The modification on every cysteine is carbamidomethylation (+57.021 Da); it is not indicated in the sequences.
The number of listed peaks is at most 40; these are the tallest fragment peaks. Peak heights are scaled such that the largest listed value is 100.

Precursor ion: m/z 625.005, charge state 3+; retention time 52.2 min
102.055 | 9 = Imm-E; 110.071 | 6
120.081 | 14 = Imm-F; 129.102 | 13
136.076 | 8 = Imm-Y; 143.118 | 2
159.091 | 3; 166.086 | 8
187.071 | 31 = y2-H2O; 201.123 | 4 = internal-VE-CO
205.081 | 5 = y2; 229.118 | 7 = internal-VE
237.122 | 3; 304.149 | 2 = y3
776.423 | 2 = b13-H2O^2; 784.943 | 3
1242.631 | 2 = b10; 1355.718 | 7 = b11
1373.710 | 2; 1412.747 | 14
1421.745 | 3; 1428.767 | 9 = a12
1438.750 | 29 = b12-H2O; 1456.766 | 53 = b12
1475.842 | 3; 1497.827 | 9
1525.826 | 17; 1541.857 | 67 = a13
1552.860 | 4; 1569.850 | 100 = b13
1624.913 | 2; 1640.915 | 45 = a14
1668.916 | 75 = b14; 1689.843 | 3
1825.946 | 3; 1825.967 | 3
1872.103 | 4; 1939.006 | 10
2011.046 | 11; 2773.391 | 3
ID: INRYGYFRATITIVEG [0.90]
Modified residues: none | Monoisotopic mass: 1871.9894 Da | Cleavages seen: 5 of 15 | Measured neutral mass: 1871.993 Da | Order not fixed by the main ion series: I1-T10, E15-G16

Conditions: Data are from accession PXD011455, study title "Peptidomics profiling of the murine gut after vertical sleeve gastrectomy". Sample organism: Mus musculus. Sample conditions: extract: 80% acetonitrile supernatant, HLB solid phase extraction, reduced and alkylated peptides. Measurement was carried out with no protease digestion. Instrument = Q Exactive.